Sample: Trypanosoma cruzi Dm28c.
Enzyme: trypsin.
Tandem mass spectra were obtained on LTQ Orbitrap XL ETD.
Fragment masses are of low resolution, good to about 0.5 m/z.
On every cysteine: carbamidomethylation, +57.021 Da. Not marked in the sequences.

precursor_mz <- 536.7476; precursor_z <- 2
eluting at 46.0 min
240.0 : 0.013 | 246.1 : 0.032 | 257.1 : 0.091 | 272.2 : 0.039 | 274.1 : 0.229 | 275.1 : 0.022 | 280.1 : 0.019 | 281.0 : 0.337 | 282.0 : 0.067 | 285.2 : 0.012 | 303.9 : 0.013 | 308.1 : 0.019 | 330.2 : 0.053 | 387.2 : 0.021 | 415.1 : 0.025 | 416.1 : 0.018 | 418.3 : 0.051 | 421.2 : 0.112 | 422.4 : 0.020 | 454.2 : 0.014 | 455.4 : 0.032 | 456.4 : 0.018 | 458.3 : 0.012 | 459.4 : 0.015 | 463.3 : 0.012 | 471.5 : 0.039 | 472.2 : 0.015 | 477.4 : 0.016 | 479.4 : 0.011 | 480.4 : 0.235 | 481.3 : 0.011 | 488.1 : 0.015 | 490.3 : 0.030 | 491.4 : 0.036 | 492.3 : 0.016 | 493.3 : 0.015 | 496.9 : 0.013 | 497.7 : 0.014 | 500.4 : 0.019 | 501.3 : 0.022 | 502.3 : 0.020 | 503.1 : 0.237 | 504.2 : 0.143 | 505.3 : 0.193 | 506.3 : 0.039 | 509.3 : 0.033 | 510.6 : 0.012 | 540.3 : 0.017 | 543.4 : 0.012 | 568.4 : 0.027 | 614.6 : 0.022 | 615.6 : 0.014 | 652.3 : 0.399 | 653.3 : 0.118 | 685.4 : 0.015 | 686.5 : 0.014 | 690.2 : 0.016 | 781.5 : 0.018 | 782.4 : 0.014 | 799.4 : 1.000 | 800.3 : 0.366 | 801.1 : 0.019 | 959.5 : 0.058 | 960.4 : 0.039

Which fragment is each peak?
y6 799.4
y5 652.3
y6 iso1 800.3
y7^2 480.4
b2 274.1
y4 505.3
y5 iso1 653.3
b3 421.2
b2-NH3 257.1
y7 959.5
y3 418.3
y4 iso1 506.3
y7 iso1 960.4
a2 246.1
b4 568.4
b3 iso1 422.4

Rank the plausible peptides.
ICFFSNER (prob. 99%)

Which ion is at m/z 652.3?
The peak at m/z 652.3 is assigned to y5, which represents the last 5 residues (FSNER), charge 1+.

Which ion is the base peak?
At m/z 799.4 the ion is y6, which denotes the last 6 residues (FFSNER), charge 1+.

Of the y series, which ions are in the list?
y3, y4, y5, y6 and y7.

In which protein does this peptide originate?
Uncharacterized protein (TCDM_01305, V5BUH4), residues 429 to 436.